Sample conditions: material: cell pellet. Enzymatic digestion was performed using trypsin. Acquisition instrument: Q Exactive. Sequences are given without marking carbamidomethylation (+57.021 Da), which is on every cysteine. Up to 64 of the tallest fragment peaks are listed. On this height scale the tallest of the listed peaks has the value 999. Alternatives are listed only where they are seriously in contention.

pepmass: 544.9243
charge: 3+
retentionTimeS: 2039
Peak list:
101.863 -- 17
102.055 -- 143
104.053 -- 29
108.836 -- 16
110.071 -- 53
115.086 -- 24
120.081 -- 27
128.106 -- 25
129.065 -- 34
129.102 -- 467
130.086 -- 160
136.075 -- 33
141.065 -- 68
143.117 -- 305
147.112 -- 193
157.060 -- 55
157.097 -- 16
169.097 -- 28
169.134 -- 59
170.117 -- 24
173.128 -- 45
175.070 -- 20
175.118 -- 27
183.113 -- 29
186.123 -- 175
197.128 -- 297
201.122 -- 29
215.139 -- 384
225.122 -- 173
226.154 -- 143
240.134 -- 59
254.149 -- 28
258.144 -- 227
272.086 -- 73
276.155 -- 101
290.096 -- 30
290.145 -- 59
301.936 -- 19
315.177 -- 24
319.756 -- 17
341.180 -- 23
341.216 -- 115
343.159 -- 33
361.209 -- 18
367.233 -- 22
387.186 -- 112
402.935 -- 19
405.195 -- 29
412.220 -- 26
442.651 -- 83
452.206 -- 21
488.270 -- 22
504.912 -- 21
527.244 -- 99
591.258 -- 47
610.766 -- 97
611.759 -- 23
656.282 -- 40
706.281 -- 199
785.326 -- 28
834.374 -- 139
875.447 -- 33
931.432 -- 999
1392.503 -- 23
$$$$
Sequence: ELGLSSDPKDADEEK
Conf.: 99%
Formula: C67H109N17O30
Error: -1.0 ppm
Cleavages seen: 8 of 14
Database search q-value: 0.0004
From protein: Lon protease (lon, A0AA87NS96)
Protein positions: 271-285
Neutral mass: 1631.751 Da
Stretches of unproven order: E1-L4, S5-D7, A11-D12
Matched peaks: a1 at 102.06, y1-H2O at 129.10, y1-NH3 at 130.09, y1 at 147.11, int. SS-H2O at 157.06, int. LS-CO at 173.13, int. SS at 175.07, int. LS-H2O at 183.11, int. LS at 201.12, a2 at 215.14, b2-H2O at 225.12, int. PK at 226.15, y2-H2O at 258.14, int. SSD-H2O at 272.09, y2 at 276.16, int. SSD at 290.10, int. DPK at 341.18, y3-H2O at 387.19, y3 at 405.20, int. PKDAD at 527.24, y5 at 591.26, y11^2 at 610.77, int. PKDADE at 656.28, y6 at 706.28, y7 at 834.37, y8 at 931.43